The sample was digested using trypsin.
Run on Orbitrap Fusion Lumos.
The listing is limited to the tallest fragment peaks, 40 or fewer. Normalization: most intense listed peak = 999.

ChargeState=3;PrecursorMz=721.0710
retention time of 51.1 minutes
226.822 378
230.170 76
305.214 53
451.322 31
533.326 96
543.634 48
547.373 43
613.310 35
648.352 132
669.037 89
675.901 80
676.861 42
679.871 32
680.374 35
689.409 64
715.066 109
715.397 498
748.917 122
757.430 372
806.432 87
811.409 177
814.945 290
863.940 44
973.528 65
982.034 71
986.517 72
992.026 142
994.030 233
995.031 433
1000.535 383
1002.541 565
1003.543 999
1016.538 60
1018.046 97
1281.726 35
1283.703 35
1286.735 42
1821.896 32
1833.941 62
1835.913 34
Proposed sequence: [TMTpro]-LDDK[TMTpro]NRPTFAYGR 90%
Elemental formula: C84[13C]14H155N23[15N]4O27
Monoisotopic mass: 2160.1937 Da
Error: -1.2 ppm
Bond coverage: 4 of 12
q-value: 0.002
Fragment assignments: parent-NH3+++ at 715.397, y10++ at 757.430, y11++ at 814.945, y7 at 811.409, b3 at 648.352, y10-NH3++ at 748.917, parent-H2O+++ at 715.066, b2 at 533.326, y11-NH3++ at 806.432, b6++ at 675.901, tag ion at 305.214, y11+++ at 543.634, y12-NH3++ at 863.940, y5 at 613.310